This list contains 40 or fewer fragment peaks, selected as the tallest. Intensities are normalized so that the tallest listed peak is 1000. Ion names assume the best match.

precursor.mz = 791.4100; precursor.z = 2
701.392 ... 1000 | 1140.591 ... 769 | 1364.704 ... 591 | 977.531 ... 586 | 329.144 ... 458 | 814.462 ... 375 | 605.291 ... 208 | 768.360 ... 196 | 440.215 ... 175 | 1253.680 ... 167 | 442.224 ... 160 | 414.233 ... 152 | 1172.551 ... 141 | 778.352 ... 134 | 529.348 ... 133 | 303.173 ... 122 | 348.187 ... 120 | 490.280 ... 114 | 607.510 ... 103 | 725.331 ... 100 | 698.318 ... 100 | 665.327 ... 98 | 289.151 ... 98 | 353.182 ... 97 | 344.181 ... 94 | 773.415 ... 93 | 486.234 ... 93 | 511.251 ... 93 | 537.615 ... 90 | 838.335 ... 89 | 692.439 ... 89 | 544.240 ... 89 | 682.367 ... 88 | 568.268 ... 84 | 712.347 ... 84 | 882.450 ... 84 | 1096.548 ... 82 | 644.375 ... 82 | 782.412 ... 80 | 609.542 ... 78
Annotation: y2 (303.173), y4 (529.348), y5 (644.375), y6 (701.392), y7 (814.462), y8 (977.531), y9 (1140.591), y10 (1253.680), b3 (329.144), b4 (442.224), b5 (605.291), b6 (768.360), y11-17 (1364.704), y11-18(2+) (682.367), a4 (414.233), parent-18(2+) (782.412), internal IYY (440.215)
Match: AEQIYYIGDLIQR [almost certain, 99%]
Error: -9.1 ppm; Bond coverage: 8 of 12; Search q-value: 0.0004

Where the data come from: The protease here was trypsin. Acquired on timsTOF Pro.